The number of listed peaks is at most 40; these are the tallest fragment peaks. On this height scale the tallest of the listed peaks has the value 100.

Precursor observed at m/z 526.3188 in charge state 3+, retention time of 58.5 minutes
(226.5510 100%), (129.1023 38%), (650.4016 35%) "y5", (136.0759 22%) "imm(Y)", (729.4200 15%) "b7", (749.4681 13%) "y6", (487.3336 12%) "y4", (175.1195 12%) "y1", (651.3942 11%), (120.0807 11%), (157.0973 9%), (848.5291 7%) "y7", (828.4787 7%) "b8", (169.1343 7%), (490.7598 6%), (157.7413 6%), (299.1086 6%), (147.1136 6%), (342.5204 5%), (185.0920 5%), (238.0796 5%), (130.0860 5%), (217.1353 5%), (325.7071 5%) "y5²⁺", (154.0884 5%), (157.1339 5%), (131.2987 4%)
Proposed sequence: KTVTALDVVYALKR
Probability correct: 0.90
Modifications: none | Elemental formula: C72H125N19O20 | Monoisotopic mass: 1575.9348 Da | Error: -0.2 ppm | Explained intensity: 35% | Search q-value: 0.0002 | Observed mass: 1575.935 Da

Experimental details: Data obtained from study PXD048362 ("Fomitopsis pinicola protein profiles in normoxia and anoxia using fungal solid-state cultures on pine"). The sample was prepared from Fomitopsis pinicola. The digestion used trypsin. Instrument for these spectra: Orbitrap Exploris 480.